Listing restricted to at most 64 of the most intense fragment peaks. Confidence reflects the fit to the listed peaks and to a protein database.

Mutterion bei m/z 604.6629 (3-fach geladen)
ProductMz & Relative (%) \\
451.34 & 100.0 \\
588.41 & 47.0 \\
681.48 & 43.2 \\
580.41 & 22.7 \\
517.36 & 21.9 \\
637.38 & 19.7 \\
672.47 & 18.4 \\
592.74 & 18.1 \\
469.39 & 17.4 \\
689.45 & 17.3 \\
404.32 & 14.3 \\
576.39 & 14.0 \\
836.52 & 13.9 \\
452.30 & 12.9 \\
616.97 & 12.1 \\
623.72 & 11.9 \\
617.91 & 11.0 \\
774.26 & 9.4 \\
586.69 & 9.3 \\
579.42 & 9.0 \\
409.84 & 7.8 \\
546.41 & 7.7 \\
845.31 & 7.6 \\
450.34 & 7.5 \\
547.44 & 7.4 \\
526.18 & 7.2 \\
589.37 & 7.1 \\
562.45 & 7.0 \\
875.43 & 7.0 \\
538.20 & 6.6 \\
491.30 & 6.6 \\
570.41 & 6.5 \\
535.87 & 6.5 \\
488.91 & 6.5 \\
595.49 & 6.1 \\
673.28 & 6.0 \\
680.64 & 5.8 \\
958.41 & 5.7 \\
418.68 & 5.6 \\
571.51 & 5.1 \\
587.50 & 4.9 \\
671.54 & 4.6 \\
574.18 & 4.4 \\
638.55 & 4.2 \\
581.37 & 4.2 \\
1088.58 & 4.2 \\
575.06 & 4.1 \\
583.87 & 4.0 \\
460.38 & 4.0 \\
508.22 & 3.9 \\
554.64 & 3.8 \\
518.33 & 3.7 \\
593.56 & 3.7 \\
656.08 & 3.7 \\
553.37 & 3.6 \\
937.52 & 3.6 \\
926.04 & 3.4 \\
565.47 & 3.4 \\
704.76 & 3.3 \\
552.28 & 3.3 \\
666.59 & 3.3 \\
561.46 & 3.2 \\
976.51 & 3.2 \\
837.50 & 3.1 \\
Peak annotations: 451.34 -> y1 +K[TMTpro] | 580.41 -> y2 +E | 637.38 -> y3 +G | 875.43 -> y5 +C[Trioxidation]S | 976.51 -> y6 +T | 488.91 -> y6²⁺ | 404.32 -> b1 +[TMTpro]-V | 517.36 -> b2 +I | 689.45 -> b4 +AT | 836.52 -> b5 +F | 937.52 -> b6 +T | 469.39 -> b6²⁺ | 1088.58 -> b7 +C[Trioxidation] | 616.97 -> b9²⁺ +SG | 681.48 -> b10²⁺ +E | 570.41 -> b3-H2O | 579.42 -> b8-H2O²⁺ | 588.41 -> b3 or b8²⁺ | 672.47 -> b10-H2O²⁺ or b4-NH3 | 452.30 -> y1+i | 518.33 -> b2+i | 581.37 -> y2+i | 638.55 -> y3+i | 837.50 -> b5+i
Possible sequences:
  [TMTpro]-VIATFTC[Trioxidation]SGEK[TMTpro] (90%)
Modifications: a TMTpro tag on the N-terminus, trioxidation on C7 and a TMTpro tag on K11 | Calculated monoisotopic mass: 1810.9632 Da | Mass error: +2.0 ppm | Explained intensity: 62% | Bond coverage: 9 of 10 | Organism: Homo sapiens | Neutral mass: 1810.967 Da | Residues whose order the peaks leave open: A3-T4

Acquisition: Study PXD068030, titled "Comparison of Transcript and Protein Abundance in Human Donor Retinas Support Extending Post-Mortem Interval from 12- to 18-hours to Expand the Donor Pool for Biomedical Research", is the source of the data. Sample from Homo sapiens. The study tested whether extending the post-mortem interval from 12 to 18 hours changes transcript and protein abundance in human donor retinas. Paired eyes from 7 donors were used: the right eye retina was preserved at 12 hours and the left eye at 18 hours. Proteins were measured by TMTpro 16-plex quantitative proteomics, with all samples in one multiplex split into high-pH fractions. The peptides come from proteins digested with trypsin. Acquisition: CID on Orbitrap Eclipse. Fragment tolerance: 0.5 m/z.